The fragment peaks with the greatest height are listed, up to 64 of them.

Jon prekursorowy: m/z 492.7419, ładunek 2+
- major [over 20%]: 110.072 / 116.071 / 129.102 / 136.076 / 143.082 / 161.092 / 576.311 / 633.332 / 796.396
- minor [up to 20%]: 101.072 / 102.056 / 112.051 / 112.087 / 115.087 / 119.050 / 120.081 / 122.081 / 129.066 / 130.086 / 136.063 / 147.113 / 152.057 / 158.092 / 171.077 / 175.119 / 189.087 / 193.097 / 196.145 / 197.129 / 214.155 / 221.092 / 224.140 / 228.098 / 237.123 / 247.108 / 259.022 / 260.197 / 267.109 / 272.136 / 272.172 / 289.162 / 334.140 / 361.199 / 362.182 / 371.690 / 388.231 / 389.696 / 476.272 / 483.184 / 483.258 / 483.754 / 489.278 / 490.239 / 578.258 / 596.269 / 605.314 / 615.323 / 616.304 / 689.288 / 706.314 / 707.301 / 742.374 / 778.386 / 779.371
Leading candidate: STYGSTVNR (confidence 0.99)
Elemental formula: C40H65N13O16
Theoretical neutral mass: 983.4672 Da
Precursor mass error: +2.1 ppm
Share of listed intensity explained: 54%
Bond coverage: 7 of 8
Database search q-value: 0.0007
Observed mass: 983.469 Da
Order taken from the database: S1-T2
Peak assignments: {"imm(R-NH3)": 112.087, "imm(Y)": 136.076, "y1-NH3": 158.092, "a2": 161.092, "b2-H2O": 171.077, "y1": 175.119, "b2": 189.087, "internal YG-CO": 193.097, "internal YG": 221.092, "y2-NH3": 272.136, "y2": 289.162, "b3-H2O": 334.140, "y3": 388.231, "y7-H2O^2": 389.696, "y4": 489.278, "y5": 576.311, "y6-H2O": 615.323, "y6-NH3": 616.304, "y6": 633.332, "y7-H2O": 778.386, "y7-NH3": 779.371, "y7": 796.396}

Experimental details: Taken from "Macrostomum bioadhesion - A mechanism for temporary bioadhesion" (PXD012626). The sample was obtained from Macrostomum lignano. Conditions of this sample: strain: DV1. Peptides were produced with trypsin as the protease. Spectra were recorded on Q Exactive using HCD fragmentation.